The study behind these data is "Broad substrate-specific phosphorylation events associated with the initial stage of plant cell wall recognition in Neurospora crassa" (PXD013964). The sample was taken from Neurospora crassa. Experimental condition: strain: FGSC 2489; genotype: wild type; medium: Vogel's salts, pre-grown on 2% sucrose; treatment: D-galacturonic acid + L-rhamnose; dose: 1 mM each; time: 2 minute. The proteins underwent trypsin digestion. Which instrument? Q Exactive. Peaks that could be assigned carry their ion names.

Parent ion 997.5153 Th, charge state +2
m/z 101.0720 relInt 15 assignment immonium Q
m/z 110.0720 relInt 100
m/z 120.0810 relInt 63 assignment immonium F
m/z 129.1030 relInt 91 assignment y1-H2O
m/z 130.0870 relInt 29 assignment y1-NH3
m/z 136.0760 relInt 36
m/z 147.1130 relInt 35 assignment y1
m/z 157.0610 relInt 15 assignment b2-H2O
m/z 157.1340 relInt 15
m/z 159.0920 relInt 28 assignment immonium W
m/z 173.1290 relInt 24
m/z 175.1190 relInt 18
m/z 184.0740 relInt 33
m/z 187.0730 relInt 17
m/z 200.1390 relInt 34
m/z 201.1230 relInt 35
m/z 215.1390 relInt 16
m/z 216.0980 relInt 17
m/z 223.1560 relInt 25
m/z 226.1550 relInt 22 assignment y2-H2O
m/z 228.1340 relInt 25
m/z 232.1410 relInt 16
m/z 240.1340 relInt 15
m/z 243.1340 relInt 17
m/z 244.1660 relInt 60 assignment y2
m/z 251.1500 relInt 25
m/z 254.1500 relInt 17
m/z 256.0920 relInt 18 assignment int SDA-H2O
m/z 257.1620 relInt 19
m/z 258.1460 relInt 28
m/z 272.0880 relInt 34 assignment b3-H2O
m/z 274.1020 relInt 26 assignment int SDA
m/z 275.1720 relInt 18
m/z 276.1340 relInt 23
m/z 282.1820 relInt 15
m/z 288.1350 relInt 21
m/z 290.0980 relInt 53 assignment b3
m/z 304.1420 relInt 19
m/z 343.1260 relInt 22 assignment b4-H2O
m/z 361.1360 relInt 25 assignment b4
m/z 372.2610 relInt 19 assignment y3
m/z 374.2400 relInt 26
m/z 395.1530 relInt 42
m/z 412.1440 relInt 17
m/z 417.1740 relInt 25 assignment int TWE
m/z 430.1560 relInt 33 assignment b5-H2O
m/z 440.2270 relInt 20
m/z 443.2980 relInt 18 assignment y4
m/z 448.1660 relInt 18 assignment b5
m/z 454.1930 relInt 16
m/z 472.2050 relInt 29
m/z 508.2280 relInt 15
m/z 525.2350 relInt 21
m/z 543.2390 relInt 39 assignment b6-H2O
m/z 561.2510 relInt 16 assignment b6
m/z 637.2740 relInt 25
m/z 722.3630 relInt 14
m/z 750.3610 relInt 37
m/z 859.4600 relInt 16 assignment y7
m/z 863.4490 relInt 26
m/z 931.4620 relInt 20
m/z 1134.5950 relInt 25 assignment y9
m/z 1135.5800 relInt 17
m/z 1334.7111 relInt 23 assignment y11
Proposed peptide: SSDASLVSIFQTWEAKPK
Chance of being right: 99%
Chemical formula: C90H140N22O29; Precursor mass error: +0.2 ppm; Matched intensity: 45%; Backbone bonds with an ion: 11 of 17; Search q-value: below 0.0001; Organism: Neurospora crassa; Order taken from the database: S1-D3, S8-I9, F10-Q11, T12-E14